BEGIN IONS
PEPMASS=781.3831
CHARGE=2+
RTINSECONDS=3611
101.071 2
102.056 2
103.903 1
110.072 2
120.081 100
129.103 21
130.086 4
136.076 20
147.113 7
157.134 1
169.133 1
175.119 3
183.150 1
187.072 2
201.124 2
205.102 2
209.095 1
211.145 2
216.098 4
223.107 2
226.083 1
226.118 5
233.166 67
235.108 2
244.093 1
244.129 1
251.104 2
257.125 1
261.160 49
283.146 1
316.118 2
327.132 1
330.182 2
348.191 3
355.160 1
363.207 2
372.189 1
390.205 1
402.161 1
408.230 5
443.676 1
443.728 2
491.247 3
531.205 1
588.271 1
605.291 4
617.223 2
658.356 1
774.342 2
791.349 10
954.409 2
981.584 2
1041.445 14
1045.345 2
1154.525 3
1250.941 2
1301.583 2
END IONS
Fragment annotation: {"102.06": "imm E", "120.08": "imm F", "129.10": "y1-H2O", "130.09": "y1-NH3", "136.08": "imm Y", "147.11": "y1", "187.07": "internal GE", "201.12": "internal LS", "216.10": "internal NT", "223.11": "internal SY-CO", "226.08": "internal EN-H2O", "233.17": "a2", "244.09": "internal EN", "244.13": "y2-NH3", "251.10": "internal SY", "261.16": "b2", "330.18": "internal FLS-H2O", "348.19": "internal FLS", "372.19": "y3-H2O", "390.21": "y3", "402.16": "internal GENT", "408.23": "b3", "491.25": "y4", "588.27": "y5-NH3", "605.29": "y5", "774.34": "y7-NH3", "791.35": "y7", "954.41": "y8", "1041.45": "y9", "1154.53": "y10", "1301.58": "b11"}
Likeliest peptide: FLFLSYGENTENK 0.99
Explained intensity: 88% | Bond coverage: 10 of 12 | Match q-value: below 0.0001 | Source protein: 4-alpha-L-fucosyltransferase (HMPREF9195_00275, A0AA87TH37) | Precursor neutral mass: 1560.752 Da | Order not shown by the fragments: F1-L2, G7-E8

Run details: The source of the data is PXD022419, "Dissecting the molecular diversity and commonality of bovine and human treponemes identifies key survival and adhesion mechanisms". Sample conditions: material: cell pellet. Digestion of the proteins employed trypsin. Instrument used: Q Exactive.